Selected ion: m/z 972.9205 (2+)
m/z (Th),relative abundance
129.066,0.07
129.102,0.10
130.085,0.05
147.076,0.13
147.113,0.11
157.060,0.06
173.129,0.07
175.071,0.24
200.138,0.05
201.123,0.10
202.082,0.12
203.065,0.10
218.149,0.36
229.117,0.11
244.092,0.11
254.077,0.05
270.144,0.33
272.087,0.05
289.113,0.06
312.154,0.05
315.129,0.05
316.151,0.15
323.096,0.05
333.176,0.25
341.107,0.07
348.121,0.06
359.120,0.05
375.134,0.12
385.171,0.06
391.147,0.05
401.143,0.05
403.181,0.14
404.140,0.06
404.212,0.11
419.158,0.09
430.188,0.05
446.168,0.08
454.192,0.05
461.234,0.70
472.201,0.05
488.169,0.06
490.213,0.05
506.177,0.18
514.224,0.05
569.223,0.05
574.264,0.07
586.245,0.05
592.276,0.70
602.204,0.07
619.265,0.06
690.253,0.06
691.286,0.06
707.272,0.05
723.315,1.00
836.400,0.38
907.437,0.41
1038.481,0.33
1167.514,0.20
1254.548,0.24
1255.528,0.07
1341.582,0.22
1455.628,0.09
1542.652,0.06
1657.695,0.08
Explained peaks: y1 +K 147.11, y2 +A 218.15, y3 +D 333.18, y4 +A 404.21, y5 +G 461.23, y6 +M 592.28, y7 +M 723.32, y8 +I 836.40, y9 +A 907.44, y10 +M 1038.48, y11 +E 1167.51, y12 +S 1254.55, y13 +S 1341.58, y14 +N 1455.63, y15 +S 1542.65, y16 +D 1657.70, b2 +SS 175.07, b4 +LD 403.18, b5 +S 490.21, b7 +NS 691.29, y1-H2O 129.10, y1-NH3 130.09, y2-H2O 200.14, y2-NH3 201.12, y3-NH3 316.15, y6-H2O 574.26, y12-NH3++ 619.27, b2-H2O 157.06, b3-H2O 270.14, b4-H2O 385.17, b5-H2O 472.20, b6-H2O 586.25, a2 147.08, internal GA 129.07, internal SN 202.08, internal DS 203.07, internal LD 229.12, internal GAD 244.09, internal SNS 289.11, internal GADA 315.13, internal SEM 348.12, internal MGAD 375.13, internal MMGA 391.15, internal DSNS 404.14, internal SEMA 419.16
Best match: SSLDSNSSEMAIMMGADAK
Chance of being right: 99%
Modified residues: none | Monoisotopic mass: 1943.8275 Da | Precursor error: -0.5 ppm | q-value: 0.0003 | Precursor neutral mass: 1943.826 Da

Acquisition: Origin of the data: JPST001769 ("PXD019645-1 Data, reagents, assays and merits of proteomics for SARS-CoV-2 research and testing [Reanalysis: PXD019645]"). Digest: trypsin. Instrument: Orbitrap Fusion Lumos.